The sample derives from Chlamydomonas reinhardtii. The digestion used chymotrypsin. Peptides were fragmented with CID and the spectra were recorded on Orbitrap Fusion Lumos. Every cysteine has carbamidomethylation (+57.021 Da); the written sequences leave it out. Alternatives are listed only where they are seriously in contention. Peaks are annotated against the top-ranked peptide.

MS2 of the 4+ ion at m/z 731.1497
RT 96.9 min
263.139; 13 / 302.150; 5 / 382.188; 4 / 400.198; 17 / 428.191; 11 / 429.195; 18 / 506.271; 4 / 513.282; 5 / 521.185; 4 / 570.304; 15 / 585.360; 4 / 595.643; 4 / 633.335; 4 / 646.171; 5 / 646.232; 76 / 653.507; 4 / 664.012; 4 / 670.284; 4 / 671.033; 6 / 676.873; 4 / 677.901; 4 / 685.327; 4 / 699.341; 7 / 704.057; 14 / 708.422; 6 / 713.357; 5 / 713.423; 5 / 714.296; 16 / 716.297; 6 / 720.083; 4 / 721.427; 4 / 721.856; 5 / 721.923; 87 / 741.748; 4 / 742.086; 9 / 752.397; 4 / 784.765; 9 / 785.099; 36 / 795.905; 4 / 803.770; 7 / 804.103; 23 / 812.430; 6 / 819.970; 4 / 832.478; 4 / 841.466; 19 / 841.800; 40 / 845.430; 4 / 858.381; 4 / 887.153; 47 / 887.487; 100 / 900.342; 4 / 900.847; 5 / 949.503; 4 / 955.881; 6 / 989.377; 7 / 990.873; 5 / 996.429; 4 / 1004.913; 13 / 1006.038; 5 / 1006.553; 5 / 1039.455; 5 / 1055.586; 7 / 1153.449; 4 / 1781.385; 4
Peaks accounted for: y2 (263.139), y3 (400.198), y4 (513.282), y5 (570.304), y6 (699.341), y7 (812.430), b14²⁺ (752.397), b15²⁺ (795.905), b17³⁺ (595.643), b18²⁺ (949.503), b18³⁺ (633.335), b19²⁺ (1006.038), b19³⁺ (671.033), b20²⁺ (1055.586), b20³⁺ (704.057), b21³⁺ (741.748), b22³⁺ (784.765), b23³⁺ (803.770), b24³⁺ (841.466), b25³⁺ (887.153), y3-H2O (382.188), b21³⁺ 13C (742.086), b24³⁺ 13C (841.800), b25³⁺ 13C (887.487)
Match: NHVSGLIDAPEKIESPPILVIEGLHPF
Chance of being right: 0.90
Elemental formula: C135H213N33O39
Precursor error: -0.1 ppm
Share of listed intensity explained: 46%
Bond coverage: 11 of 26
Protein: Phosphoribulokinase, chloroplastic (PRKA, P19824)
Species: Chlamydomonas reinhardtii
Observed mass: 2920.570 Da
Order not shown by the fragments: N1-E14, P26-F27